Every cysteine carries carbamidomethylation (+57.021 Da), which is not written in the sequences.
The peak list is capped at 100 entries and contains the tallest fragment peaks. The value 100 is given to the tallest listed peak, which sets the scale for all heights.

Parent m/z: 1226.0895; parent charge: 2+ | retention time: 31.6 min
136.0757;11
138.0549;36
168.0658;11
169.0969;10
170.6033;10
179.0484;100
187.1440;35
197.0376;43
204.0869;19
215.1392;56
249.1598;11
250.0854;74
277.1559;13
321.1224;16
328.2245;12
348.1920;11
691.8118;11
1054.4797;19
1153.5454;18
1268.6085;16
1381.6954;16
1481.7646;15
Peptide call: TLLGPAFAECHALVDSTAYLAAC (prob. 0.90)
Elemental formula: C108H167N27O34S2
Mass error: +1.4 ppm
Backbone bonds with an ion: 7 of 22
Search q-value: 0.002
Protein match: Mucin-5B (MUC5B, Q9HC84)
Residues: 265-287
Protein's organism: Homo sapiens
Measured neutral mass: 2450.164 Da
Labelled peaks:
y1: 179.05
y2: 250.09
y3: 321.12
b2: 215.14
b3: 328.22
b12: 1268.61
b13: 1381.70
a2: 187.14
PA internal: 169.10
YL-CO internal: 249.16
YL internal: 277.16
AYL internal: 348.19
Imm-Y: 136.08

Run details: Sample source (organism): Homo sapiens. Experimental condition: material: sputum. Proteolysis: trypsin. The mass spectrometer was Q Exactive HF.